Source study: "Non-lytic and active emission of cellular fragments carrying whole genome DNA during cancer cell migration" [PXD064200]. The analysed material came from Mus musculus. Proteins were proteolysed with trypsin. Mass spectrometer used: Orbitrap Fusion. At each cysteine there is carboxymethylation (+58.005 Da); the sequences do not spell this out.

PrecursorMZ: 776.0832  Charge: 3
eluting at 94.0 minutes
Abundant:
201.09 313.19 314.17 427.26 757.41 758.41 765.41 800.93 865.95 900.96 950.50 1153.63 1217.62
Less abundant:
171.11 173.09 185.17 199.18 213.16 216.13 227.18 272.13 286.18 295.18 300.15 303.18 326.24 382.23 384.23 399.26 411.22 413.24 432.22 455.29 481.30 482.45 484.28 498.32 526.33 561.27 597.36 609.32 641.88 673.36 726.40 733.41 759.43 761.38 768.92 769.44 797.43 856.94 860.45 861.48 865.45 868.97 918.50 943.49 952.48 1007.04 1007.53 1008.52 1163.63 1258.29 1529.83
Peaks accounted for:
171.11	int VA
173.09	a2
185.17	int LV-CO
199.18	int LL-CO
201.09	b2
213.16	int LV
216.13	int SK
227.18	int LL
272.13	int AEA
286.18	a3
300.15	int VAE
303.18	y2
313.19	int PSK
314.17	b3
326.24	int LLV
384.23	int APSK
399.26	a4
413.24	int LVAE
427.26	b4
432.22	y3
455.29	int ELLV
526.33	b5
561.27	y4
597.36	b6
673.36	y11²⁺
726.40	b7
733.41	y13-CH4SO²⁺
761.38	y6
765.41	y13²⁺
800.93	y14²⁺
860.45	y7
865.45	y15²⁺
865.95	y15²⁺ 13C
868.97	y16-CH4SO²⁺
900.96	y16²⁺
918.50	y17-CH4SO²⁺
943.49	y8-CH4SO
950.50	y17²⁺
1007.04	y18²⁺
1007.53	y18²⁺ 13C
1153.63	y10-CH4SO
1163.63	parent²⁺
1217.62	y10
Assignment: AELLVAEAPSKPIM[Oxidation]VTVEEQR
Reliability: near certain
Modified residues: oxidation on M14
Elemental formula: C101H172N26O34S
Mass error: +1.2 ppm
Organism: Mus musculus
Observed mass: 2325.228 Da
Residues the ladder does not order: A1-E2, P9-S10, P12-M14, T16-V17, Q20-R21